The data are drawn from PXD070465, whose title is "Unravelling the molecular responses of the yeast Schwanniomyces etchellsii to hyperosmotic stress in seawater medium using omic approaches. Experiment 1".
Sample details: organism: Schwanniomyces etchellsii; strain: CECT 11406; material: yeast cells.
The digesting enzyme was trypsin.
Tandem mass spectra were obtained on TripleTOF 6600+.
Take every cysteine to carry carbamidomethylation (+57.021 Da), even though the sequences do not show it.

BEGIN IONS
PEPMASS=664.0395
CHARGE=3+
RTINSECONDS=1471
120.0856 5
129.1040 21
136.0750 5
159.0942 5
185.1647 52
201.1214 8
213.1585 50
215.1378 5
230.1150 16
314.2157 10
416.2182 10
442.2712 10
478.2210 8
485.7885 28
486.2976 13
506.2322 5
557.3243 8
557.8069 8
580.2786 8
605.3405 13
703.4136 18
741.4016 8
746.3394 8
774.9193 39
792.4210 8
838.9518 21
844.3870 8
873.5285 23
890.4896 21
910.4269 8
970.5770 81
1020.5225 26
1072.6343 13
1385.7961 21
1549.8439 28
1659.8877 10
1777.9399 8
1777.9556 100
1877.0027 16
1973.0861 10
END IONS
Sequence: LVTQYGEKTPGLMQLAIK
Est. probability: 99%
Elemental formula: C90H152N22O26S; Theoretical neutral mass: 1989.0969 Da; Mass error: -0.1 ppm; Intensity explained: 70%; Bonds covered: 9 of 17; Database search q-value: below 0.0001; Order not shown by the fragments: G6-T9, G11-L12, M13-L15, A16-K18
Fragment assignments:
136.0750 imm. Y
185.1647 a2
201.1214 int. VT
213.1585 b2
230.1150 int. TQ
442.2712 b4
485.7885 y9 2+
605.3405 b5
703.4136 y6
774.9193 y14 2+
838.9518 y15 2+
873.5285 y8
970.5770 y9
1020.5225 b9
1385.7961 y13
1659.8877 b15
1777.9556 y16
1877.0027 y17